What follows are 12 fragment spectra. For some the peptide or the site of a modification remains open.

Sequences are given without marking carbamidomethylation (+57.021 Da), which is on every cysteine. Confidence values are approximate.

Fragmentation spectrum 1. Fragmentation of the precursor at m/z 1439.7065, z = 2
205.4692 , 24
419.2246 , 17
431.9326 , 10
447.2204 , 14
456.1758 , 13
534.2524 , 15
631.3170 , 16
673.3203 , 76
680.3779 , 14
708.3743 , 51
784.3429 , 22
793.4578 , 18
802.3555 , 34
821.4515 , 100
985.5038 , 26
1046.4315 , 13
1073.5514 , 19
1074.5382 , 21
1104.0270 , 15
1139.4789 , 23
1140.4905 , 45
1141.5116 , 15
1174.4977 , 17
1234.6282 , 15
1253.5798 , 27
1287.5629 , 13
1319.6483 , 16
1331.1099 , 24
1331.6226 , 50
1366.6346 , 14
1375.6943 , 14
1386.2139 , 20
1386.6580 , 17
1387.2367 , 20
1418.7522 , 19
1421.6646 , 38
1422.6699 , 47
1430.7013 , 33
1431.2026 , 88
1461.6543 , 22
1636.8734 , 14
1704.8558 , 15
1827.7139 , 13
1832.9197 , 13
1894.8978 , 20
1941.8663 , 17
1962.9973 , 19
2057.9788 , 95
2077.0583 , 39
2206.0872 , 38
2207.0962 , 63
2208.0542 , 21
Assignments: y4 (447.22), y6 +PE (673.32), y7 +E (802.36), y9 +ED (1046.43), y10 +Q (1174.50), y11 +L (1287.56), y13 +SS (1461.65), y18 (2057.98), b6 (708.37), b7 +L (821.45), b18 (2077.06), b19 +E (2206.09), b23++ (1331.11), b24++ +A (1366.63), y7-H2O (784.34), a6 (680.38), a7 (793.46), p-H2O++ (1430.70), p-NH3++ (1431.20), internal PEND (456.18), b23++ isotope (1331.62), b19 isotope (2207.10)
Putative peptide: LQVTEHLPEKIESSLQEDEPENDAK (confidence 0.90)
Chemical formula: C122H196N32O48
Matched intensity: 58%
Cleavages seen: 11 of 24
Protein: Complex I assembly factor TIMMDC1, mitochondrial (TIMMDC1, Q9NPL8)
Species: Homo sapiens

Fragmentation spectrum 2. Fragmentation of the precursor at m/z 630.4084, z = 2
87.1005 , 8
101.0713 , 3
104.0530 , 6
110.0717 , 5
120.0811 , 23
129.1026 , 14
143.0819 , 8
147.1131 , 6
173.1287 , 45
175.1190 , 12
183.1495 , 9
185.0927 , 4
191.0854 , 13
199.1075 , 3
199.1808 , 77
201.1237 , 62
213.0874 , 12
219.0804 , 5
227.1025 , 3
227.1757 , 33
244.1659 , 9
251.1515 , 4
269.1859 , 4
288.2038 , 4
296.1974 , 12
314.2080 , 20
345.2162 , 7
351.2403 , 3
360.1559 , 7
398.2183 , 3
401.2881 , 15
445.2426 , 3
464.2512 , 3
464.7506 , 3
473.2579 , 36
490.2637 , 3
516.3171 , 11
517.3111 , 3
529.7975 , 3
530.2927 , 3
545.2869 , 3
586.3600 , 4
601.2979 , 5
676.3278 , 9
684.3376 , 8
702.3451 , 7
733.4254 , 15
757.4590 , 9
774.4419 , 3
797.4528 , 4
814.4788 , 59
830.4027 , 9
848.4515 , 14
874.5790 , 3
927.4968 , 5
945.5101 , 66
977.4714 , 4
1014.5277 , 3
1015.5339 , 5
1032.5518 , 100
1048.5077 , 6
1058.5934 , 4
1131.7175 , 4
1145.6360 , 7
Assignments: y1 +K (147.11), y8 (874.58), y11 +SAV (1131.72), b8 (774.44), y1-H2O (129.10), b2-NH3 (199.11), Imm-F (120.08)
Putative peptide: KSAVAGFLLLLK (confidence 0.60)

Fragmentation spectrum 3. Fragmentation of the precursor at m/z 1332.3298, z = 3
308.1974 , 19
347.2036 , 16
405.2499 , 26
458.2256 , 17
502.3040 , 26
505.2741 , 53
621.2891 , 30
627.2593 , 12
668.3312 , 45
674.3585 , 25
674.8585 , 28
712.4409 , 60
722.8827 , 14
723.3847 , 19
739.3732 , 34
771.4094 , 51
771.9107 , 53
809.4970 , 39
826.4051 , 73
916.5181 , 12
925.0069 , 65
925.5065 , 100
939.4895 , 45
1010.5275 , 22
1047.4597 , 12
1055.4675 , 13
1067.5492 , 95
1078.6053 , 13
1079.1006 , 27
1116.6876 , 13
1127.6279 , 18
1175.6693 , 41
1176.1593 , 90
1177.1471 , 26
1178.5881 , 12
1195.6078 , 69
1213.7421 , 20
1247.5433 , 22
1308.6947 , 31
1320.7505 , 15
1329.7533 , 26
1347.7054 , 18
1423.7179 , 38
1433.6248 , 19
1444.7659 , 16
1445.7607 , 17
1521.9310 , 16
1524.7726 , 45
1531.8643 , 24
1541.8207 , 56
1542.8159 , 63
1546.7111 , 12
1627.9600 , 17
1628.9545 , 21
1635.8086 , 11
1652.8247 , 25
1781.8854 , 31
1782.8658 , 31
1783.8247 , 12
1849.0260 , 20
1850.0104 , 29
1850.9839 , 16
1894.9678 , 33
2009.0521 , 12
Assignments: y3 +ATR (347.20), y5 +GT (505.27), y6 +Y (668.33), y7 +A (739.37), y8 +S (826.41), y9 +L (939.49), y10 +A (1010.53), y11 +G (1067.55), y12 +Q (1195.61), y13 +I (1308.69), y14 +D (1423.72), y15 +T (1524.77), y16 +Q (1652.82), y18 +LE (1894.97), b4 (458.23), b5 +Y (621.29), b9 (1047.46), b11 +EA (1247.54), b12 +W (1433.62), b13 +I (1546.71), y12-NH3 (1178.59), y16-NH3 (1635.81), internal PDDVEA (627.26)
Putative peptide: VTEQYPDDVEAWIELAQILEQTDIQGALSAYGTATR (confidence 0.99)
Chemical formula: C176H272N44O62
Matched intensity: 38%
Cleavages seen: 20 of 35
Protein: RNA polymerase-associated protein CTR9 homolog (CTR9, Q6PD62)
Species: Homo sapiens

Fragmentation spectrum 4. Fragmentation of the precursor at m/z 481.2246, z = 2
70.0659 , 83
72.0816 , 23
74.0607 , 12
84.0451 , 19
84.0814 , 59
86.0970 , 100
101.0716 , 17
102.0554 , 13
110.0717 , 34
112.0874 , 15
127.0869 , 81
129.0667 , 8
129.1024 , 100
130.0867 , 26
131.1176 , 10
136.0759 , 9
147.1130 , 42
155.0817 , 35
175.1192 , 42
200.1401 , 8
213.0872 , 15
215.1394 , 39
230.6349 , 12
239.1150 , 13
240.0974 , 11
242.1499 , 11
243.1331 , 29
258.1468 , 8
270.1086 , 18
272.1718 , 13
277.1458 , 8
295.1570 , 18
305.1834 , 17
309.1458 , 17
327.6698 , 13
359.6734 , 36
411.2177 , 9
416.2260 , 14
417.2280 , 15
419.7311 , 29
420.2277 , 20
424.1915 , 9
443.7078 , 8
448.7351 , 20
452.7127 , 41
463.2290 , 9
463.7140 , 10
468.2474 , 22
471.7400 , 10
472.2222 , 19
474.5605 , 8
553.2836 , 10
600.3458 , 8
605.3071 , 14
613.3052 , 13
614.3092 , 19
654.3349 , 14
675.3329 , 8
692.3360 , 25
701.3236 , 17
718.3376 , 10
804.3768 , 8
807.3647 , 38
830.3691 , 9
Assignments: y1 +K (147.11), y3 +GT (305.18), y4 +Y (468.25), y5 +H (605.31), y6 +S (692.34), y7 +D (807.36), y8++ +P (452.71), b2 +GP (155.08), b3 +D (270.11), y1-H2O (129.10), y1-NH3 (130.09), y8-H2O++ (443.71), a2 (127.09), p-H2O++ (472.22), Imm-P (70.07), Imm-T (74.06), Imm-K-NH3 (84.08), Imm-H (110.07), Imm-Y (136.08)
Putative peptide: GPDSHYGTK (confidence 0.99)
Chemical formula: C41H60N12O15
Matched intensity: 47%
Cleavages seen: 7 of 8

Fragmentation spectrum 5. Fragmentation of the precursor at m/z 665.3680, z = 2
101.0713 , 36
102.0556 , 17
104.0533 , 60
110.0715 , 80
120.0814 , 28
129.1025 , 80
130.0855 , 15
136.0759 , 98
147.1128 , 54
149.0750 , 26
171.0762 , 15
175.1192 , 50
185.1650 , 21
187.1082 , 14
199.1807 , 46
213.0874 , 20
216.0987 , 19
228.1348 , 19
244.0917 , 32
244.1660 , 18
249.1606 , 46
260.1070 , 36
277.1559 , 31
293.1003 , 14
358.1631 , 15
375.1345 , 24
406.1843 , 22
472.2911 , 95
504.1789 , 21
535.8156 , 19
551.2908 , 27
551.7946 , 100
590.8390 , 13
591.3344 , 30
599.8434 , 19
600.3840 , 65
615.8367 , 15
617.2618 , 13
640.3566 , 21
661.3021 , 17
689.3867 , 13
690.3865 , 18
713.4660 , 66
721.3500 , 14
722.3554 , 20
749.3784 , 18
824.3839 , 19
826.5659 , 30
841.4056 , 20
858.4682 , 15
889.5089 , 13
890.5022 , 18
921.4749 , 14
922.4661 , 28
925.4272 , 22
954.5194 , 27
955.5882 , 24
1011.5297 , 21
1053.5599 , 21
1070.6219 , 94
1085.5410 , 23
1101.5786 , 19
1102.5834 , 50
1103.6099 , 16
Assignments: y1 +R (175.12), y4 +PIS (472.29), y5 +K (600.38), y6 +L (713.47), y8 +EL (955.59), y9 +D (1070.62), y9++ (535.82), y10++ +Q (599.84), b2 +MQ (260.11), b3 +D (375.13), b4 +E (504.18), b5 +L (617.26), y10-H2O++ (590.84), y10-NH3++ (591.33), internal DEL (358.16), Imm-Q (101.07), Imm-E (102.06), Imm-M (104.05)
Putative peptide: MQDELLKPISR (confidence 0.99)
Chemical formula: C57H100N16O18S
Matched intensity: 35%
Cleavages seen: 8 of 10
Protein: Little elongation complex subunit 2 (ICE2, Q659A1)
Species: Homo sapiens

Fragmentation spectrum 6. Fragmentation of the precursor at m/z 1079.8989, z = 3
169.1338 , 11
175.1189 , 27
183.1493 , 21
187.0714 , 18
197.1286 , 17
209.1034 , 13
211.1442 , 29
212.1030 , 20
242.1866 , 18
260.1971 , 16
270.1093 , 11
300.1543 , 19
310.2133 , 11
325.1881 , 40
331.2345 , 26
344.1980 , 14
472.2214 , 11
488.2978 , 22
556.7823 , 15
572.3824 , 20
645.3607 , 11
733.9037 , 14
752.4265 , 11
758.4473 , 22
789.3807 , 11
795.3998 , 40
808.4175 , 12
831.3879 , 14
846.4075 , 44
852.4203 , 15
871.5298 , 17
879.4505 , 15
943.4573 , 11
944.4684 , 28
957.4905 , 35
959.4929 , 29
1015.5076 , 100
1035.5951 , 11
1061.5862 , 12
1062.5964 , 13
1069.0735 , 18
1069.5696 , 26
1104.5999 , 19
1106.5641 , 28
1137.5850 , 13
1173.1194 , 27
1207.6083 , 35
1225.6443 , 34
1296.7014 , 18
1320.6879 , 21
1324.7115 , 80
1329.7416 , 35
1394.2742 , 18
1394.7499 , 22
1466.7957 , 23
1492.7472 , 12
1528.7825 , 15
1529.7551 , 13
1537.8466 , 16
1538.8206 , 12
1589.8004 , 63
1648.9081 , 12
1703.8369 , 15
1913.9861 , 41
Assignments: y1 +R (175.12), y4 +GQK (488.30), y7 +GED (789.38), y8 +G (846.41), y9 +L (959.49), y10 +F (1106.56), y11 +T (1207.61), y12 +L (1320.69), y14 +GD (1492.75), y15 +P (1589.80), y15++ (795.40), y16 +N (1703.84), y16++ (852.42), y18 +PL (1913.99), y18++ (957.49), b8 (831.39), b9 +L (944.47), b10 +A (1015.51), b11++ +P (556.78), b12 +I (1225.64), b13 +V (1324.71), b16 +PLN (1648.91), internal VP-CO (169.13), internal PI-CO (183.15), internal GE (187.07), internal VP (197.13), internal PI (211.14), internal NP (212.10), internal PGD (270.11), internal PIV (310.21), internal PLN (325.19)
Putative peptide: KGTAETDQLAPIVPLNPGDLTFLGGEDGQKR (confidence 0.99)
Chemical formula: C141H229N39O48
Matched intensity: 62%
Cleavages seen: 17 of 30
Protein: Mediator of RNA polymerase II transcription subunit 12 (MED12, Q93074)
Species: Homo sapiens

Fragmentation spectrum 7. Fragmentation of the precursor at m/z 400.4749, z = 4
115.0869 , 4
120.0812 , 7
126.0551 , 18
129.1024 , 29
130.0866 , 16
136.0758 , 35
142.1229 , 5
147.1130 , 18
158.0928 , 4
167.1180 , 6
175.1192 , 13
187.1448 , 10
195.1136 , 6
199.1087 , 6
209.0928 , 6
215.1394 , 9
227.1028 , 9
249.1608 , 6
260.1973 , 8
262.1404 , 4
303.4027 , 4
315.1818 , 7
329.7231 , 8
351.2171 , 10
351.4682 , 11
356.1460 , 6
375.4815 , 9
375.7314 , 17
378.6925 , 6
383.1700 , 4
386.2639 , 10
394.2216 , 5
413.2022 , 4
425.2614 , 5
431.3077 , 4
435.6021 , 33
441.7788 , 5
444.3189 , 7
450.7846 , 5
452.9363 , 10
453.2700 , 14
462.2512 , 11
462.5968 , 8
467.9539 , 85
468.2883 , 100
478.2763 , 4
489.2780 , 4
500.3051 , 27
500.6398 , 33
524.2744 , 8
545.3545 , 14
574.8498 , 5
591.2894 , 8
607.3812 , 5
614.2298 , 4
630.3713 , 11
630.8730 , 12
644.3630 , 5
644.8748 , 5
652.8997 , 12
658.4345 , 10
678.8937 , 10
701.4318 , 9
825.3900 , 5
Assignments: y1 +R (175.12), y3 +KK (431.31), y4 +N (545.35), y5 +L (658.43), y5++ (329.72), y6++ +I (386.26), y7++ +E (450.78), y11+++ (462.25), b2 +LT (215.14), y1-NH3 (158.09), y7-H2O++ (441.78), a2 (187.14)
Putative peptide: LTPEEEEILNKKR (confidence 0.90)
Chemical formula: C69H119N19O24
Matched intensity: 13%
Cleavages seen: 7 of 12
Protein: Small ribosomal subunit protein eS8 (RPS8, P62241)
Species: Homo sapiens

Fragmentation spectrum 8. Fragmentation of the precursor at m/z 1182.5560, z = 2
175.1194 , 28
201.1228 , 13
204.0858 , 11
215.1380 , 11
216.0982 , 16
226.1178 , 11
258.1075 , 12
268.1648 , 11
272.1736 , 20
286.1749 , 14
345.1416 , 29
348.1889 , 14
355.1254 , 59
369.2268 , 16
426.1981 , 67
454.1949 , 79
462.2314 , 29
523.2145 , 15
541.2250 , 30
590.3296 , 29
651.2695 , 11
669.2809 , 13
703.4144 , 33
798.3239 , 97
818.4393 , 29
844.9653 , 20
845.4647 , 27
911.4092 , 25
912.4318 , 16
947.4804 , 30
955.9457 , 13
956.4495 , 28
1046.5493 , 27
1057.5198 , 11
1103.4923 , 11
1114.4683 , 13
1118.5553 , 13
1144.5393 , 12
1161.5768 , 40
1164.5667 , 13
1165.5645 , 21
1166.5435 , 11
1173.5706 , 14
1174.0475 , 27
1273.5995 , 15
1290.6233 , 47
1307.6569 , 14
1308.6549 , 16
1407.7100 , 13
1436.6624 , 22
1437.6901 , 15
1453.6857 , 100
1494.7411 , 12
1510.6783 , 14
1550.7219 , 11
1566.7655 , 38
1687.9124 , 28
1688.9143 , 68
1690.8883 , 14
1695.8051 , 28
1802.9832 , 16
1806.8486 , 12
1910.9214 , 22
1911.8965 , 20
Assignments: y3 +NSK (348.19), y4 +N (462.23), y5 +K (590.33), y6 +L (703.41), y7 +D (818.44), y8 +E (947.48), y9 +V (1046.55), y10 +D (1161.58), y11 +E (1290.62), y12 +Y (1453.69), y13 +I (1566.77), y14 +E (1695.81), y15++ +Q (912.43), y16 +S (1910.92), y16++ (955.95), b3 +[-17.0265]-QEN (355.13), b4 +V (454.19), b5 +S (541.23), b6 +Q (669.28), b7 +E (798.32), b8 +I (911.41), y10-NH3 (1144.54), y11-NH3 (1273.60), y12-NH3 (1436.66), y15-NH3 (1806.85), b5-H2O (523.21), b6-H2O (651.27), a4 (426.20), p-NH3++ (1174.05), internal SQ (216.10), internal QE (258.11), internal SQE (345.14), y16++ isotope (956.45)
Putative peptide: [-17.0265]-QENVSQEIYEDVEDLKNNSK (confidence 0.99)
Chemical formula: C99H154N26O41
Matched intensity: 67%
Cleavages seen: 15 of 19
Protein: Cilia- and flagella-associated protein 97 (CFAP97, Q9P2B7)
Species: Homo sapiens

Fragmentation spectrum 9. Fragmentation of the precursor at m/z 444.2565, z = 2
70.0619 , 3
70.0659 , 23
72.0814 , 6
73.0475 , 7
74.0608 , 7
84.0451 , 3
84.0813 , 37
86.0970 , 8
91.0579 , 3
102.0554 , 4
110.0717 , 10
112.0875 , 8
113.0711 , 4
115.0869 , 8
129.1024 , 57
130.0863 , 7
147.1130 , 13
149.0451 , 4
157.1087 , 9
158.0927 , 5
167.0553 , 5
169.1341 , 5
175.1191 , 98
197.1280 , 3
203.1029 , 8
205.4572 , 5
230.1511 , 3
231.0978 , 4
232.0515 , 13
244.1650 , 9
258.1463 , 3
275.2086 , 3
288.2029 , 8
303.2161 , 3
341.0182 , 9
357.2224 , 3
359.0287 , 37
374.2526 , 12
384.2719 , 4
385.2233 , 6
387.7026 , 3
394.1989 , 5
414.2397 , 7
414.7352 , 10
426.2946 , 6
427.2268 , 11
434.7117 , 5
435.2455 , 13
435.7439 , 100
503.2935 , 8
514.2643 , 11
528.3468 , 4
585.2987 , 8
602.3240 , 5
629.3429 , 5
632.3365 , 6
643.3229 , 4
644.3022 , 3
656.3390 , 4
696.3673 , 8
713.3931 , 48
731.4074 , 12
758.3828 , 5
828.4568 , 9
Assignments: y1 +R (175.12), y2 +K (303.22), y3 +A (374.25), y4 +E (503.29), y5 +E (632.34), y6 +V (731.41), b3 +RVE (385.22), b4 +E (514.26), b5 +A (585.30), b6 +K (713.39), y1-H2O (157.11), y1-NH3 (158.09), b6-NH3 (696.37), a3 (357.22), p-H2O++ (435.25), p-NH3++ (435.74), Imm-V (72.08), Imm-E-H2O (84.05), Imm-K-NH3 (84.08), Imm-E (102.06), Imm-R-NH3 (112.09)
Putative peptide: RVEEAKR (confidence 0.99)
Chemical formula: C36H66N14O12
Matched intensity: 53%
Cleavages seen: 6 of 6
Protein: Arginine and glutamate-rich protein 1 (ARGLU1, Q9NWB6)
Species: Homo sapiens

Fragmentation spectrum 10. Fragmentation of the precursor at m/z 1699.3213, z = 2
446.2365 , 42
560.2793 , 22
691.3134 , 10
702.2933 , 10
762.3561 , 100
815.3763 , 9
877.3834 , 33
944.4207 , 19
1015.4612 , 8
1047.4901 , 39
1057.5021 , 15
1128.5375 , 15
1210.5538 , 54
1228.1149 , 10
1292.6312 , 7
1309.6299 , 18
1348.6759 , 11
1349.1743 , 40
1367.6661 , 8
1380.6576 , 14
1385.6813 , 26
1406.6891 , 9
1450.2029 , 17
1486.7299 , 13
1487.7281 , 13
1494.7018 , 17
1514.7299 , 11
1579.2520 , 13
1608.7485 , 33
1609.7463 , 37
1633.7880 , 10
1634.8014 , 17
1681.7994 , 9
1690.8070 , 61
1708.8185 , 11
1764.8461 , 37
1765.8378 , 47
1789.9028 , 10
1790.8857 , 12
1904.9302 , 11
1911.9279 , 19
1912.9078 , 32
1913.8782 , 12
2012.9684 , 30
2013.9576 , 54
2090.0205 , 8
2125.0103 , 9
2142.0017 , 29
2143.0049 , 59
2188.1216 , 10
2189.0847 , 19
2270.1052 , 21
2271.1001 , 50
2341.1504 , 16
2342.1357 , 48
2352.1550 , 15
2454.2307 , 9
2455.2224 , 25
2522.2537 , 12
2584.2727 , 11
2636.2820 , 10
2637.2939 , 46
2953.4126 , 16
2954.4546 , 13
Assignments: y4 (446.24), y5 +N (560.28), y6 +M (691.31), y7 +A (762.36), y8 +D (877.38), y10 +GI (1047.49), y11 +Y (1210.55), y12 +V (1309.63), y13 +A (1380.66), y14 +N (1494.70), y15 +N (1608.75), y17 +GV (1764.85), y18 +F (1911.93), y19 +T (2012.97), y20 +E (2142.00), y21 +K (2270.11), y22 +A (2341.15), y23 +L (2454.23), y25++ +LE (1348.68), b6 (702.29), b7 +L (815.38), b8 +E (944.42), b9 +L (1057.50), b10 +A (1128.54), b12 +KE (1385.68), b13 +T (1486.73), b14 +F (1633.79), b15 +G (1690.81), b16 +V (1789.90), b24 (2636.28), b12-H2O (1367.67), b13 isotope (1487.73), y15 isotope (1609.75), b14 isotope (1634.80), y17 isotope (1765.84), y19 isotope (2013.96), y20 isotope (2143.00), y21 isotope (2271.10), y23 isotope (2455.22)
Putative peptide: LQEESDLELAKETFGVNNAVYGIDAMNPSSR (confidence 0.99)
Chemical formula: C145H229N39O53S
Matched intensity: 72%
Cleavages seen: 21 of 30
Protein: Eukaryotic translation initiation factor 3 subunit J (EIF3J, O75822)
Species: Homo sapiens

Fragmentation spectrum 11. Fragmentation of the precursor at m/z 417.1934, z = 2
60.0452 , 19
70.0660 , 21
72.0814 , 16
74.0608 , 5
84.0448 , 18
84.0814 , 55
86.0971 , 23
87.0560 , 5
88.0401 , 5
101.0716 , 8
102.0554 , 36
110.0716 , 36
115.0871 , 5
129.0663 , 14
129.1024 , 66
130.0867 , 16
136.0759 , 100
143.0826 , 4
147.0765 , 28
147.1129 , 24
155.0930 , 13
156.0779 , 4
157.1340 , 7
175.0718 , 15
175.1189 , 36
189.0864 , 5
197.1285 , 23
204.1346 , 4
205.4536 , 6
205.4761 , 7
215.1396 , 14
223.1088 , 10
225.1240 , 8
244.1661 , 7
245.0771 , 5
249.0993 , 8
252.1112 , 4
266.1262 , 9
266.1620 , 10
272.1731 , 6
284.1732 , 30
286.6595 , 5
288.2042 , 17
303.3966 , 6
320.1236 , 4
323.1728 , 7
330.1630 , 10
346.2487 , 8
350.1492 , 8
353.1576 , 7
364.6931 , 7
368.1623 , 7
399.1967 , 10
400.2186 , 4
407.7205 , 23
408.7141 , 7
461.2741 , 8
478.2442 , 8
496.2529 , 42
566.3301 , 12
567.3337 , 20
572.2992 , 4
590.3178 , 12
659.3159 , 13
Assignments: y1 +K (147.11), y2 +H (284.17), y3 +D (399.20), y4 +P (496.25), y5 +Y (659.32), y5++ (330.16), b2 +SS (175.07), y1-H2O (129.10), y1-NH3 (130.09), y2-H2O (266.16), y4-H2O (478.24), b3-H2O (320.12), a1 (60.05), a2 (147.08), internal PDH (350.15), Imm-P (70.07), Imm-K-NH3 (84.08), Imm-D (88.04), Imm-H (110.07), Imm-Y (136.08)
Putative peptide: SSYPDHK (confidence 0.99)
Chemical formula: C36H52N10O13
Matched intensity: 53%
Cleavages seen: 5 of 6
Protein: Cytoplasmic 60S subunit biogenesis factor ZNF622 (ZNF622, Q969S3)
Species: Homo sapiens

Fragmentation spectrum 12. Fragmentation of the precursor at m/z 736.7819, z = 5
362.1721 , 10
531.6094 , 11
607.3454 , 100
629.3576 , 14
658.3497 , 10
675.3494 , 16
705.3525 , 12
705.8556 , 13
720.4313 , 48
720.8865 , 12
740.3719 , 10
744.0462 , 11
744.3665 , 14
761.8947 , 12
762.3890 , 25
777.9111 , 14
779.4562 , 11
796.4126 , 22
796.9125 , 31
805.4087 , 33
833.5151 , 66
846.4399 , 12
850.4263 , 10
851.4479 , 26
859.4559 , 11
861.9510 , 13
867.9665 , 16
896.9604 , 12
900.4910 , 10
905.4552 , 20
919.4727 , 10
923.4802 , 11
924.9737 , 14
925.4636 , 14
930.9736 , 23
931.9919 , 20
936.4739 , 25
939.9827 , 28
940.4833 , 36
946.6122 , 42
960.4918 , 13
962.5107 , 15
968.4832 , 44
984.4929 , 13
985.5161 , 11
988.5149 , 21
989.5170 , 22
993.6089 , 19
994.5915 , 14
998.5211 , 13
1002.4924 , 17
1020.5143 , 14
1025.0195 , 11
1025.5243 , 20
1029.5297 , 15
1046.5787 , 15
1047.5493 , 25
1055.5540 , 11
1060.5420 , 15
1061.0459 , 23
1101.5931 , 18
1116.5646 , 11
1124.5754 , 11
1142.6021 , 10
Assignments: y8 (1029.53), y9 +L (1142.60), y12++ +GQL (720.89), y13++ +N (777.91), y14++ +F (851.45), y15++ +M[+15.9949] (924.97), y16++ +S (968.48), y17++ +I (1025.02), y18++ +A (1060.54), y19++ +Q (1124.58), b8 (805.41), b10 +QS (1020.51), b7-H2O (658.35), b10-H2O (1002.49), b11-NH3 (1116.56), y17++ isotope (1025.52), y18++ isotope (1061.05)
Putative peptide: GIGTVTFEQSIEAVQAISM[+15.9949]FNGQLLFDRPMHVK (confidence 0.90)
Chemical formula: C164H259N43O49S2
Matched intensity: 24%
Cleavages seen: 12 of 32
Protein: Heterogeneous nuclear ribonucleoprotein M (HNRNPM, P52272)
Species: Homo sapiens

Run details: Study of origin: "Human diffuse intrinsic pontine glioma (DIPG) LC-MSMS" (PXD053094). The biological material was derived from Homo sapiens. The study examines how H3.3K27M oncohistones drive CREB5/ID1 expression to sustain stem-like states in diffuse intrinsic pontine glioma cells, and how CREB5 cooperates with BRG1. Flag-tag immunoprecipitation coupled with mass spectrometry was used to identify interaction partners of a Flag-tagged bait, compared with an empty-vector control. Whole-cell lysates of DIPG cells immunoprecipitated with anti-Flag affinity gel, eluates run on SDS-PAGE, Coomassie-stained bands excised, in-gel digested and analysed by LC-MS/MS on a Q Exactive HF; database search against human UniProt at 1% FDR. Conditions of this sample: material: anti-Flag immunoprecipitate from whole-cell lysate; extract: Flag affinity pull-down, SDS-PAGE gel bands. Digest: trypsin. Recorded with HCD fragmentation (instrument: Q Exactive HF).